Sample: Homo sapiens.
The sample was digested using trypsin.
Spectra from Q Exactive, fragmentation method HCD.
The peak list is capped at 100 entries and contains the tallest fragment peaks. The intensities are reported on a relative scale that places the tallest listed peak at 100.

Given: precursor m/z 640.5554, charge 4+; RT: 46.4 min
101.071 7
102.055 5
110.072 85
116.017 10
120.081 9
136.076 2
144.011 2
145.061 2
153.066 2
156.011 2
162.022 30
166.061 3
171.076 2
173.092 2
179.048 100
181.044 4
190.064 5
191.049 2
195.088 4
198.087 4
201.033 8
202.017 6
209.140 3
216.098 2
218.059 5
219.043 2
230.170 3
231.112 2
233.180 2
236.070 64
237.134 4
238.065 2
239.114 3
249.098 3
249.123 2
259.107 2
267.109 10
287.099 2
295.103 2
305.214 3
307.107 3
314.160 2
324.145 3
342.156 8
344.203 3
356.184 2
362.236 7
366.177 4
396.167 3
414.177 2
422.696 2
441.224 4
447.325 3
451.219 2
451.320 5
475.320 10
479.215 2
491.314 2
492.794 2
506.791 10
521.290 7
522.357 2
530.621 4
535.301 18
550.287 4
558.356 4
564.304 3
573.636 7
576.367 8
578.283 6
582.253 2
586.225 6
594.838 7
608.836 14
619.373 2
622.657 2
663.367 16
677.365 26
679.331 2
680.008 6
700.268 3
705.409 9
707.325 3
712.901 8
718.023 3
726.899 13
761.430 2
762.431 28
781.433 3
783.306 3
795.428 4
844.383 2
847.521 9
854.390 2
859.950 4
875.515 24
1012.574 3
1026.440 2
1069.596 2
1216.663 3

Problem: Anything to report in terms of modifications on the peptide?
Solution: Yes, it has a TMTpro tag on the N-terminus and carbamidomethylation on C21.

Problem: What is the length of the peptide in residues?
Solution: 21 residues long.

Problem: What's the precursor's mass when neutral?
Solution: 2558.192 Da, the result of (m/z minus 1.00728) times 4.

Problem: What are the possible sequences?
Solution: (tmtpro)-GLTEGLHGFHVHEFGDNTAGC(cam)
P(correct): 0.99

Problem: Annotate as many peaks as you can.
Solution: 102.055 immonium E; 110.072 immonium H; 120.081 immonium F; 173.092 TA internal; 179.048 y1; 195.088 HG internal; 198.087 NT-H2O internal; 209.140 HV-CO internal; 216.098 NT internal; 218.059 y2-H2O; 236.070 y2; 237.134 HV internal; 239.114 HE-CO internal; 249.098 HE-H2O internal; 267.109 HE internal; 287.099 GDN internal; 305.214 whole tag; 307.107 y3; 342.156 HGF internal; 362.236 b1; 366.177 VHE internal; 396.167 HEF-H2O internal; 414.177 HEF internal; 441.224 GFHV internal; 447.325 a2; 475.320 b2; 479.215 HGFH internal; 506.791 b7++; 530.621 b12+++; 535.301 b8++; 558.356 b3-H2O; 573.636 b13+++; 576.367 b3; 608.836 b9++; 622.657 b14+++; 677.365 b10++; 680.008 b16+++; 705.409 b4; 718.023 b17+++; 726.899 b11++; 762.431 b5; 795.428 b12++; 847.521 a6; 859.950 b13++; 875.515 b6; 1012.574 b7; 1069.596 b8; 1216.663 b9

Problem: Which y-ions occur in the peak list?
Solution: y1, y2 and y3.

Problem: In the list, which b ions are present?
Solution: b1, b2, b3, b4, b5, b6, b7, b8, b9, b10, b11, b12, b13, b14, b16 and b17.

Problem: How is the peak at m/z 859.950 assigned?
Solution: m/z 859.950 is labelled b13++, which refers to the first 13 residues (GLTEGLHGFHVHE), charge 2+.

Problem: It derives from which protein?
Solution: Superoxide dismutase [Cu-Zn] (SOD1, P00441), residues 38 to 58.